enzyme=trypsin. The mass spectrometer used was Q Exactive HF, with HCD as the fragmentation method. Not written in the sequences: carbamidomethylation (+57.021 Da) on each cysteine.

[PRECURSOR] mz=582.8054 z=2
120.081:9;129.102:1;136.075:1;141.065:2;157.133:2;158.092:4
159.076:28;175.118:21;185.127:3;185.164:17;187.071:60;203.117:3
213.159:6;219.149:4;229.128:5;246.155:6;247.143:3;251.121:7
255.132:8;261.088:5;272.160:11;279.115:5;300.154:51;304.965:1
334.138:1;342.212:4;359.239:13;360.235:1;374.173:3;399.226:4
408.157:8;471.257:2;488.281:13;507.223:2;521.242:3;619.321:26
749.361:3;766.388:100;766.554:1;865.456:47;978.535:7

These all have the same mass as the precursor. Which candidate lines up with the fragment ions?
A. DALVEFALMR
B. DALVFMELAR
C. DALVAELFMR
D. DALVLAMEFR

DALVFMELAR, choice B.

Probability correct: 99%
Labelled peaks:
Imm-F	120.081
internal AL-CO	157.133
y1-NH3	158.092
a2	159.076
y1	175.118
internal AL	185.127
internal LV-CO	185.164
b2	187.071
internal LV	213.159
internal VF-CO	219.149
y2-NH3	229.128
y2	246.155
internal VF	247.143
internal FM-CO	251.121
internal ME	261.088
a3	272.160
internal FM	279.115
b3	300.154
y3-NH3	342.212
y3	359.239
internal MEL	374.173
b4	399.226
internal FME	408.157
y4-NH3	471.257
y4	488.281
internal VFME	507.223
internal FMEL	521.242
y5	619.321
y6-NH3	749.361
y6	766.388
y7	865.456
y8	978.535